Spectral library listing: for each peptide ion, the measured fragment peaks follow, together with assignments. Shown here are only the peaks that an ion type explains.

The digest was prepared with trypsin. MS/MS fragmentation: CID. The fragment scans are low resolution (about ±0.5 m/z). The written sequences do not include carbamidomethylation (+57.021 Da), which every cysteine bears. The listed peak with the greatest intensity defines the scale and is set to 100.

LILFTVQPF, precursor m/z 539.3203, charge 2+
816.4/22.13 <b7 M+1>
815.4/100.00 <b7>
738.4/13.21 <y6>
688.3/18.58 <b6 M+1>
687.3/76.74 <b6>
669.4/12.81 <b6-H2O>
592.2/13.82 <y5 M+1>
591.2/37.37 <y5>
588.3/24.13 <b5>
488.2/6.49 <b4 M+1>
487.2/58.19 <b4>
391.2/41.51 <y3>
340.2/8.12 <b3>
263.0/82.26 <y2>
Posterior probability: 99%

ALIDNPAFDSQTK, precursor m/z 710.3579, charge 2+
1122.4/7.86 <y10>
1007.5/6.20 <y9>
894.5/5.59 <y8 M+1>
893.4/14.89 <y8>
725.4/5.41 <y6>
695.5/3.98 <b7>
675.3/100.00 <y12++>
618.4/20.01 <y11++>
578.2/6.35 <y5>
527.2/3.90 <b5>
463.1/3.41 <y4>
Posterior probability: 99%

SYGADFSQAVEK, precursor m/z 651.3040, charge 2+
1156.6/8.59 <b11 M+1>
1155.5/16.02 <b11>
1052.5/25.76 <y10 M+1>
1051.5/88.53 <y10>
1027.4/6.84 <b10 M+1>
1026.4/10.14 <b10>
1008.5/8.69 <b10-H2O>
994.4/13.10 <y9>
923.4/39.43 <y8>
856.3/6.01 <b8>
809.5/10.97 <y7 M+1>
808.4/32.74 <y7>
661.3/30.13 <y6>
642.0/100.00 <p-H2O++>
608.0/10.96 <y11++>
574.3/7.46 <y5>
526.3/22.09 <y10++>
494.2/10.78 <b5>
446.2/8.28 <y4>
308.1/11.88 <b3>
276.1/10.51 <y2>
251.0/11.49 <b2>
Posterior probability: 99%